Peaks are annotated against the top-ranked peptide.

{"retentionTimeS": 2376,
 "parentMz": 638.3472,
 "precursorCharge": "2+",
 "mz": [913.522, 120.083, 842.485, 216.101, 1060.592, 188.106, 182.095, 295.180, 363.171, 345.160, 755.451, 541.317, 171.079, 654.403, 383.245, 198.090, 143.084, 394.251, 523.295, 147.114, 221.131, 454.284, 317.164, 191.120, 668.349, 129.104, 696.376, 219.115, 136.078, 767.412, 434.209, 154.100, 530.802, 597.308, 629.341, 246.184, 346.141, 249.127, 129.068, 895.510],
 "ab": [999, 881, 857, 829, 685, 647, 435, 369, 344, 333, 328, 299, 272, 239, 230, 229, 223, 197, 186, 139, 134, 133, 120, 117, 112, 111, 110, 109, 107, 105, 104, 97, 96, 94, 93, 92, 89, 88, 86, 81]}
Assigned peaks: 147.11 [y1 +K]; 246.18 [y2 +V]; 383.25 [y3 +H]; 454.28 [y4 +A]; 541.32 [y5 +S]; 654.40 [y6 +L]; 755.45 [y7 +T]; 842.49 [y8 +S]; 913.52 [y9 +A]; 1060.59 [y10 +F]; 530.80 [y10++]; 216.10 [b2 +NT]; 363.17 [b3 +F]; 434.21 [b4 +A]; 129.10 [y1-H2O]; 895.51 [y9-H2O]; 198.09 [b2-H2O]; 345.16 [b3-H2O]; 346.14 [b3-NH3]; 188.11 [a2]; 629.34 [precursor-H2O++]; 191.12 [internal FA-CO]; 219.12 [internal FA]; 221.13 [internal TF-CO]; 249.13 [internal TF]; 120.08 [immonium F]
Putative IDs:
#1 NTFASTLSAHVK (confidence 0.99)
Chemical formula: C56H90N16O18; Calculated mass: 1274.6619 Da; Error: +14.1 ppm; Backbone bonds with an ion: 10 of 11; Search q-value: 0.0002; Observed mass: 1274.680 Da

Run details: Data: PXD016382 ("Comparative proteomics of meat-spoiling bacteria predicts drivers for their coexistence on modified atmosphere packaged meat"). The sample: material: bacterial cells; medium: meat simulation medium; time: exponential growth phase. Proteins were subjected to digestion with trypsin. Spectra were recorded on Q Exactive HF-X using HCD fragmentation.